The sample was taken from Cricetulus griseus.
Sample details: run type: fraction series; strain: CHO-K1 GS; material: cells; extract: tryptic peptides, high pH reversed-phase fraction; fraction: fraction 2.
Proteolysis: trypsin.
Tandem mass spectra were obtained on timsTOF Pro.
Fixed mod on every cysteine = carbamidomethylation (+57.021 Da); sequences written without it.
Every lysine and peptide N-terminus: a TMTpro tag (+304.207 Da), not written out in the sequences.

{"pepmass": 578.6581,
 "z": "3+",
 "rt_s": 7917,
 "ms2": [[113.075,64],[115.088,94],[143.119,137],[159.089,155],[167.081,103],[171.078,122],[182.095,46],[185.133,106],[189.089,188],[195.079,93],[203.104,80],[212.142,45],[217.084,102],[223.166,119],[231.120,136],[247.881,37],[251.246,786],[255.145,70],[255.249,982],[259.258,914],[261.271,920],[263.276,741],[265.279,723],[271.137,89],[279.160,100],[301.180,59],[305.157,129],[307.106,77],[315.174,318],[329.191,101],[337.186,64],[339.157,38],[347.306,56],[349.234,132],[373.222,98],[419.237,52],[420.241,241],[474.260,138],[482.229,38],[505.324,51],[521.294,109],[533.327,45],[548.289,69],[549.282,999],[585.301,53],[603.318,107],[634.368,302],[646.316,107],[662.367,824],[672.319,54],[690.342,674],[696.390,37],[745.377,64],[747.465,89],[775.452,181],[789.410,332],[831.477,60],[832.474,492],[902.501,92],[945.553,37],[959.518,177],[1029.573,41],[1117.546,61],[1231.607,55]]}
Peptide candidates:
1) DEILGLVSETTPR - confident
Elemental formula: C69[13C]7H129N17[15N]2O26
Precursor mass error: -0.4 ppm
Matched intensity: 36%
Bond coverage: 10 of 12
Neutral mass: 1732.952 Da
Cleavage: one end was not made by the enzyme
Order not shown by the fragments: T11-R13
Interpreted peaks: 255.145 is y2-NH3, 373.222 is y3, 420.241 is b1, 474.260 is y4, 521.294 is a2, 549.282 is b2, 585.301 is y5-H2O, 603.318 is y5, 634.368 is a3, 662.367 is b3, 690.342 is y6, 775.452 is b4, 789.410 is y7, 832.474 is b5, 902.501 is y8, 945.553 is b6, 959.518 is y9